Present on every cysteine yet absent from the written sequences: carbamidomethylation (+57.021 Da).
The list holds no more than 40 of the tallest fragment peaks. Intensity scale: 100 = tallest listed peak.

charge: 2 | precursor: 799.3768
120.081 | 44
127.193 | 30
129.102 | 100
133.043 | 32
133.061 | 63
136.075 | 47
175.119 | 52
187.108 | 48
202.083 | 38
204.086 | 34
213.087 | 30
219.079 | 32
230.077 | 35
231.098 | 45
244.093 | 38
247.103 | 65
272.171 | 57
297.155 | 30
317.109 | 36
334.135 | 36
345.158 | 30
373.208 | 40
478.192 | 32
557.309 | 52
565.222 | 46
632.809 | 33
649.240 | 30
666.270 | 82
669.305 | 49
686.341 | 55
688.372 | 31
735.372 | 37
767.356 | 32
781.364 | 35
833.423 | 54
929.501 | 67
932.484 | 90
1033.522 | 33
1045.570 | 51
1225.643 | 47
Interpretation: TKNNVEFVTSGSSNN
Estimated confidence: 0.98
Theoretical neutral mass: 1596.7380 Da
Bonds covered: 9 of 14
Neutral mass: 1596.739 Da
Specificity: one end was not made by the enzyme
Residues the ladder does not order: T1-V5, G11-S12
Fragment assignments:
120.081 | 44 F immonium
127.193 | 30 ?
129.102 | 100 ?
133.043 | 32 ?
133.061 | 63 y1
136.075 | 47 ?
175.119 | 52 ?
187.108 | 48 ?
202.083 | 38 int SN
204.086 | 34 ?
213.087 | 30 ?
219.079 | 32 ?
230.077 | 35 y2-NH3
231.098 | 45 ?
244.093 | 38 ?
247.103 | 65 y2
272.171 | 57 ?
297.155 | 30 ?
317.109 | 36 y3-NH3
334.135 | 36 y3
345.158 | 30 ?
373.208 | 40 ?
478.192 | 32 y5
557.309 | 52 b5
565.222 | 46 y6
632.809 | 33 b12^2
649.240 | 30 y7-NH3
666.270 | 82 y7
669.305 | 49 ?
686.341 | 55 b6
688.372 | 31 ?
735.372 | 37 ?
767.356 | 32 ?
781.364 | 35 ?
833.423 | 54 b7
929.501 | 67 ?
932.484 | 90 b8
1033.522 | 33 b9
1045.570 | 51 ?
1225.643 | 47 ?

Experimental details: Proteolysis: trypsin. Fragmented by HCD.